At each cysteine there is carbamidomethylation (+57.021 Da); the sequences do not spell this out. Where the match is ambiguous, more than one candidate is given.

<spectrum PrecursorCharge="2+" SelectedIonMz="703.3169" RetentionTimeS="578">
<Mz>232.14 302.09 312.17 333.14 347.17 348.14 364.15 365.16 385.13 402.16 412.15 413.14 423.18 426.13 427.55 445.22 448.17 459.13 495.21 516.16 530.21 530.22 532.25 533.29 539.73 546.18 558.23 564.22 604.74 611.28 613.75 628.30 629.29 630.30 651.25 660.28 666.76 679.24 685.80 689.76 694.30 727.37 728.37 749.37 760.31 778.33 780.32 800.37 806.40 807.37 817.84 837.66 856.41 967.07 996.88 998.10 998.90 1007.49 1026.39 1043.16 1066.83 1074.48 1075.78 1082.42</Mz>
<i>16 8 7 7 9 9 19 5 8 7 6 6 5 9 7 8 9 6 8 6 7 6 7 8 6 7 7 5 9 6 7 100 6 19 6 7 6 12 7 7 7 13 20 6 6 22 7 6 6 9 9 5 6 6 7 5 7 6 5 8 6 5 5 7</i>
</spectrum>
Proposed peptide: FTDGEEVPPSDGR - 0.99
Elemental formula: C59H88N16O24 | Monoisotopic mass: 1404.6157 Da | Precursor mass error: +2.5 ppm | Backbone bonds with an ion: 6 of 12 | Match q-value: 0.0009 | From protein: photosystem I (psaB, D9IXI4) | Protein positions: 47-59 | Residues the ladder does not order: F1-D3, G4-E5, P8-S10, G12-R13
Marked peaks: y2 = 232.14, y3 = 347.17, y6 = 628.30, y7 = 727.37, y8 = 856.41, b3 = 364.15, b6 = 679.24, b7 = 778.33, y6-NH3 = 611.28, b7-H2O = 760.31, parent-H2O++ = 694.30

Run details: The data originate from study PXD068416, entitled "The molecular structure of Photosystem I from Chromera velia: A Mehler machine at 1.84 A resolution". The biological material was derived from Chromera velia. The sample: extract: in-gel tryptic digest. Digestion of the proteins employed trypsin. What were the spectra measured on? timsTOF SCP.